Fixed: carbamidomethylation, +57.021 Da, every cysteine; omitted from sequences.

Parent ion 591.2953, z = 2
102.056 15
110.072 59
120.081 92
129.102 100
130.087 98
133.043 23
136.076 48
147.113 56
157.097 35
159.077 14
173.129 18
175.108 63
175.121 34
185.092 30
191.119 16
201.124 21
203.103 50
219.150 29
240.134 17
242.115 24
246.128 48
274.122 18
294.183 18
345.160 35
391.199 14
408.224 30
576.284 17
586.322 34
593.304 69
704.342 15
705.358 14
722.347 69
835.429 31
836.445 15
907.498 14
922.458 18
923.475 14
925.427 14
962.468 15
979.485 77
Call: TTGSLEGQNFK 99%
Elemental formula: C50H80N14O19
Precursor error: +3.1 ppm
Share of listed intensity explained: 66%
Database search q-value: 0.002
Specificity: one end was not made by the enzyme
Order taken from the database: G7-Q8
Peak labels:
147.113 → y1
294.183 → y2
408.224 → y3
593.304 → y5
722.347 → y6
835.429 → y7
922.458 → y8
979.485 → y9
203.103 → b2
129.102 → y1-H2O
130.087 → y1-NH3
391.199 → y3-NH3
576.284 → y5-NH3
704.342 → y6-H2O
185.092 → b2-H2O
242.115 → b3-H2O
175.108 → a2
159.077 → internal-TG
173.129 → internal-SL-CO
201.124 → internal-SL
102.056 → imm. E
120.081 → imm. F

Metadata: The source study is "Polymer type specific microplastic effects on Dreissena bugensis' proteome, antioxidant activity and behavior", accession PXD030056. Sample species: Dreissena rostriformis bugensis. Proteolytic enzyme: trypsin. MS instrument: Q Exactive HF-X.